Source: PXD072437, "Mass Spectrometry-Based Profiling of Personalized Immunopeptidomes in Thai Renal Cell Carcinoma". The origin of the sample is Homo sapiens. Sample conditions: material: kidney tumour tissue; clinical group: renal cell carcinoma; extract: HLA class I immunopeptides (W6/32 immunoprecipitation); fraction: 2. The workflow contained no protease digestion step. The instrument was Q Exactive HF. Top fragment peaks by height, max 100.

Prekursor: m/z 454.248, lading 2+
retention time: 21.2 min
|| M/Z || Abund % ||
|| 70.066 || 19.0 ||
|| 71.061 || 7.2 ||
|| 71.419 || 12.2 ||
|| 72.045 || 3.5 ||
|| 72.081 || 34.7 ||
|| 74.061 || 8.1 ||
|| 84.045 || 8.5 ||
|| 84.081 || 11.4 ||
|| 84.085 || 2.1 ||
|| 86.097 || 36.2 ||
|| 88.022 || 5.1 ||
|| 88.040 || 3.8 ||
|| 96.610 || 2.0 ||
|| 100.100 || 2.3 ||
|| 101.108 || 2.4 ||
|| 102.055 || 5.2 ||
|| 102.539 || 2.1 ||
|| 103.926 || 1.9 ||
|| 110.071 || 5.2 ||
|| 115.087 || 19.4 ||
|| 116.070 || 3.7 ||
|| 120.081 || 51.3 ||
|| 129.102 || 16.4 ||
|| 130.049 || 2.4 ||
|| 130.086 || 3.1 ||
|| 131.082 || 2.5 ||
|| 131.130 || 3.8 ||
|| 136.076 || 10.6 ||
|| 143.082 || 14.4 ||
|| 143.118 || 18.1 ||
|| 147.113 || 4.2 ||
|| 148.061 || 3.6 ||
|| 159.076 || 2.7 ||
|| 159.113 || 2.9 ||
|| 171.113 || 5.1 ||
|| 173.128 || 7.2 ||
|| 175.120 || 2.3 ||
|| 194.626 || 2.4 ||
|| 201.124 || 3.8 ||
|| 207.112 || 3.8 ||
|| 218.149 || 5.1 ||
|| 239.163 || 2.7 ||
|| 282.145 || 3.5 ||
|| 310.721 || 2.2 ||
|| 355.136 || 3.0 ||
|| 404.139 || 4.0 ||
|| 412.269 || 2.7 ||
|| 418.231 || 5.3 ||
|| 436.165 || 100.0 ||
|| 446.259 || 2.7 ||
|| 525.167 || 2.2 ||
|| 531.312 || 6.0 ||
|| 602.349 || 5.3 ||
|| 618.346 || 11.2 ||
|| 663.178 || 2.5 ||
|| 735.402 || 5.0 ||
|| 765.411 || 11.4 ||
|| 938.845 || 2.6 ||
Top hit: AAFSLAEAK, probability 99%
Mods: none; Chemical formula: C41H66N10O13; Bonds covered: 6 of 8; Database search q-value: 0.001; From protein: V-type proton ATPase subunit D (ATP6V1D, Q9Y5K8); Residues: 65-73; Taxon: Homo sapiens; Neutral mass: 906.481 Da; Order taken from the database: A6-E7
Peak assignments: immonium E-H2O at 84.05 | immonium K-NH3 at 84.08 | immonium L/I at 86.10 | immonium K at 101.11 | immonium E at 102.06 | a2 at 115.09 | immonium F at 120.08 | y1-H2O at 129.10 | y1-NH3 at 130.09 | b2 at 143.08 | y1 at 147.11 | y2-NH3 at 201.12 | y2 at 218.15 | y4 at 418.23 | y5 at 531.31 | y6 at 618.35 | y7 at 765.41